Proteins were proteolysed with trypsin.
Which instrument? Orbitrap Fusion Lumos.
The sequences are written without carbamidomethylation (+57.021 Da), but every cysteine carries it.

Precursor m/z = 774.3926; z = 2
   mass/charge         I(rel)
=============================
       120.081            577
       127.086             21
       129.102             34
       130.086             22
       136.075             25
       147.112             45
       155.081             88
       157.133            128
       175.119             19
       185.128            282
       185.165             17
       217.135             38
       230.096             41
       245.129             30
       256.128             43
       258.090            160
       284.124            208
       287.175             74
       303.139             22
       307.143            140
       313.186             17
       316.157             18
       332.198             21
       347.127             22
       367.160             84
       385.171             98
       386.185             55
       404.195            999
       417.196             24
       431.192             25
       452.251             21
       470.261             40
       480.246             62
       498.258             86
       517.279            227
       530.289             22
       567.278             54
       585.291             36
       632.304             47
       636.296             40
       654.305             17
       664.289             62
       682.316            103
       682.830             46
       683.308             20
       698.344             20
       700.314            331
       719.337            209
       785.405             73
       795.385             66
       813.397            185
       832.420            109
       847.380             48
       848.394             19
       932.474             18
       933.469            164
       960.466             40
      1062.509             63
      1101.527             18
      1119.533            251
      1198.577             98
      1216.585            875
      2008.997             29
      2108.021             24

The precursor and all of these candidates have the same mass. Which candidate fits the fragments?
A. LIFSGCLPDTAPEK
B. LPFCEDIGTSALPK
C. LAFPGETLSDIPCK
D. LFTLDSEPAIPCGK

C, LAFPGETLSDIPCK. Ion matches (b and y): 1 for A, 1 for B, 13 for C and 1 for D.

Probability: 99%
Fragment matches: 120.081: imm F, 127.086: internal PG-28, 129.102: y1-18, 130.086: y1-17, 147.112: y1, 155.081: internal PG, 157.133: a2, 185.128: b2, 217.135: internal FP-28, 230.096: internal PC-28, 245.129: internal FP, 258.090: internal PC, 284.124: internal PGE, 307.143: y2, 332.198: b3, 385.171: internal PGET, 386.185: y3-18, 404.195: y3, 417.196: internal TLSD, 431.192: internal FPGE, 498.258: internal PGETL, 517.279: y4, 632.304: y5, 698.344: b7-18, 719.337: y6, 832.420: y7, 933.469: y8, 1062.509: y9, 1101.527: y10-18, 1119.533: y10, 1198.577: y11-18, 1216.585: y11